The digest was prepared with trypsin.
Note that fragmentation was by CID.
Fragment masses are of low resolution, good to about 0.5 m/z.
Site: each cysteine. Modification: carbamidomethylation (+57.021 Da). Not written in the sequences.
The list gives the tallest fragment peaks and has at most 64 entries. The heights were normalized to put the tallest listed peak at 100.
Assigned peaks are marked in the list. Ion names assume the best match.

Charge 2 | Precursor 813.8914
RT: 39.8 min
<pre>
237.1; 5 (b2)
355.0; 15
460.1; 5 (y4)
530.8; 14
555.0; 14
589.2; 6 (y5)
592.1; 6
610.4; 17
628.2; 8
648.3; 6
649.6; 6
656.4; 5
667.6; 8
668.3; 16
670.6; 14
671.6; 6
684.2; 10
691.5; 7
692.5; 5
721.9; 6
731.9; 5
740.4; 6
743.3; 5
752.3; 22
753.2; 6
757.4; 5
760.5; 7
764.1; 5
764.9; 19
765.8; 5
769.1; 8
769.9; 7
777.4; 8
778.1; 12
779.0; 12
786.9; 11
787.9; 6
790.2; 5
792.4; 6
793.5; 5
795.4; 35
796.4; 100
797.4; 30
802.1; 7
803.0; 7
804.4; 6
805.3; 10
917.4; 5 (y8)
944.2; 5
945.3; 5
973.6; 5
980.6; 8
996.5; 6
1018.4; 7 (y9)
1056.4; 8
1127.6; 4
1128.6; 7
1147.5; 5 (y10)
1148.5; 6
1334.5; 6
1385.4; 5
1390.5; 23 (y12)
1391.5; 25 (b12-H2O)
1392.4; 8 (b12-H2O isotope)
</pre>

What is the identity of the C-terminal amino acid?
K, that is, lysine.

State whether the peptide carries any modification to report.
No, nothing to report.

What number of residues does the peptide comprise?
It has 14 residues.

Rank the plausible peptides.
VHGWETDNVEEIAK
Assignment confidence: 0.99

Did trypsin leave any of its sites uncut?
No missed sites.

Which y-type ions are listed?
y4, y5, y8, y9, y10 and y12.